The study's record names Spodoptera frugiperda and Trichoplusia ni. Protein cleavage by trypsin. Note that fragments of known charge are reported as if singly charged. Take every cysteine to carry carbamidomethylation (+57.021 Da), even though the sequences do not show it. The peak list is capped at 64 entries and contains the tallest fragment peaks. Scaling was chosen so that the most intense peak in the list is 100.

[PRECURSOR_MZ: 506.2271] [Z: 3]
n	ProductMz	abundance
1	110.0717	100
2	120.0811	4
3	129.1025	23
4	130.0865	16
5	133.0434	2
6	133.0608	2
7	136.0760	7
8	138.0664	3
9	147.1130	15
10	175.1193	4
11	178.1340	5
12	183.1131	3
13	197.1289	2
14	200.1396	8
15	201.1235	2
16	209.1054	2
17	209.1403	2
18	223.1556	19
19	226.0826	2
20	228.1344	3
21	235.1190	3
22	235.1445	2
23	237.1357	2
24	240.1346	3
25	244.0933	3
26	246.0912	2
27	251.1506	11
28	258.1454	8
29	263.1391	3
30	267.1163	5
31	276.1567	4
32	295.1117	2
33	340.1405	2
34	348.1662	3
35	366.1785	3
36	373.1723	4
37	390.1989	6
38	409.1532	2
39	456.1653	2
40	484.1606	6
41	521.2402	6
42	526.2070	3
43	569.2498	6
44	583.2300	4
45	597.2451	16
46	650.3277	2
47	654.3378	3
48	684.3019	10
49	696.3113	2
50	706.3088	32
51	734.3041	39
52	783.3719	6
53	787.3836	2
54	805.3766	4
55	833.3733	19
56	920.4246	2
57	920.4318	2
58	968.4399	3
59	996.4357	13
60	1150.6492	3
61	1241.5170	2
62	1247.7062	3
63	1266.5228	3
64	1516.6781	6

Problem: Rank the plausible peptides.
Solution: HIDCAHVYMNEK [99%]

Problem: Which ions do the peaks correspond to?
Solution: imm. H (110.0717); y(1)-H2O (129.1025); y(1)-NH3 (130.0865); imm. C(cam) (133.0434); imm. Y (136.0760); y(1) (147.1130); internal-AH (209.1054); internal-HV-CO (209.1403); a(2) (223.1556); internal-NE-H2O (226.0826); internal-VY-CO (235.1445); internal-HV (237.1357); internal-NE (244.0933); internal-MN (246.0912); b(2) (251.1506); y(2)-H2O (258.1454); internal-VY (263.1391); internal-YM-CO (267.1163); y(2) (276.1567); internal-YM (295.1117); b(3)-H2O (348.1662); b(3) (366.1785); y(3)-NH3 (373.1723); y(3) (390.1989); internal-YMN (409.1532); internal-DCAH (484.1606); y(4) (521.2402); b(4) (526.2070); a(5) (569.2498); b(5) (597.2451); y(5) (684.3019); a(6) (706.3088); b(6) (734.3041); y(6) (783.3719); a(7) (805.3766); b(7) (833.3733); y(7) (920.4318); a(8) (968.4399); b(8) (996.4357); b(10) (1241.5170); y(10) (1266.5228); prec (1516.6781)